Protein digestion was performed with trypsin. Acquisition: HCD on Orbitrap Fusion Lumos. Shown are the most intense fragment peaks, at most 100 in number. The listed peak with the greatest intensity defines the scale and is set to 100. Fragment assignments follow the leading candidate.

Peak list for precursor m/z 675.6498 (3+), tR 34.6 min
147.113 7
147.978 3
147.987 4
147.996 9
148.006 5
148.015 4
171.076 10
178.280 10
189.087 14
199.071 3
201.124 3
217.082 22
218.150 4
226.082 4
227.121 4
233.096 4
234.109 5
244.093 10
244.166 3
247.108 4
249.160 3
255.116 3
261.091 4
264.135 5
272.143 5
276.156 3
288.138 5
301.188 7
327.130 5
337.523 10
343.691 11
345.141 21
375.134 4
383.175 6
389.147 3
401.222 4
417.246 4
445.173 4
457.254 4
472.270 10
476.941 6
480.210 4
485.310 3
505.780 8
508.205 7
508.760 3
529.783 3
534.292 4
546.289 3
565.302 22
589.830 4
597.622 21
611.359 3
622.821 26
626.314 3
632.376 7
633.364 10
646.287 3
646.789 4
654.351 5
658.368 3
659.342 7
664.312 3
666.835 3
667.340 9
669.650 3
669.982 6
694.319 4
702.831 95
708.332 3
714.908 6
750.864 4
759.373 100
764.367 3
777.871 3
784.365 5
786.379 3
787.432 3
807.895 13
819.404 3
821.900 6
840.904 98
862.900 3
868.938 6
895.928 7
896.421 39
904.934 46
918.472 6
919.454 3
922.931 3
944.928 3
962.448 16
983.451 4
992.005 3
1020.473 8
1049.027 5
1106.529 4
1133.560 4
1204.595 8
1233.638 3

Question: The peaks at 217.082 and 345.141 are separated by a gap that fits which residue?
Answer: The residue mass of glutamine (Q) is 128.059, which matches the gap of 128.059.

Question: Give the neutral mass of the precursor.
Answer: 2023.928 Da. Working: subtract the proton mass 1.00728 from the m/z, then multiply by 3.

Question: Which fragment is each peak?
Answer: y12²⁺ (759.373) | y13²⁺ (840.904) | y11²⁺ (702.831) | y14²⁺ (904.934) | y14-NH3²⁺ (896.421) | y10²⁺ (622.821) | b2 (217.082) | y9²⁺ (565.302) | b3 (345.141) | y15²⁺ (962.448) | a2 (189.087) | y7²⁺ (472.270) | int. DQ (244.093) | b4 (508.205) | y14-H2O²⁺ (895.928) | p-H2O³⁺ iso1 (669.982) | b3-H2O (327.130) | y3 (417.246) | a4 (480.210) | y11-NH3²⁺ (694.319) | y12-NH3²⁺ (750.864) | y8²⁺ (529.783) | y6 (787.432) | b2-H2O (199.071) | y4 (546.289) | p-H2O³⁺ (669.650) | int. LC(cam)D (389.147)

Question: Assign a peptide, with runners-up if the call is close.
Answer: {"TDQYLC(cam)DADRLQEREL": "firm"}

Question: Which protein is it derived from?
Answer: 5-taurinomethyluridine-[tRNA] synthase subunit MTO1, mitochondrial (MTO1, Q9Y2Z2, Homo sapiens), residues 702 to 717.

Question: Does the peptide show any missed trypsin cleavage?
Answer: 2 skipped, after R10 and R14.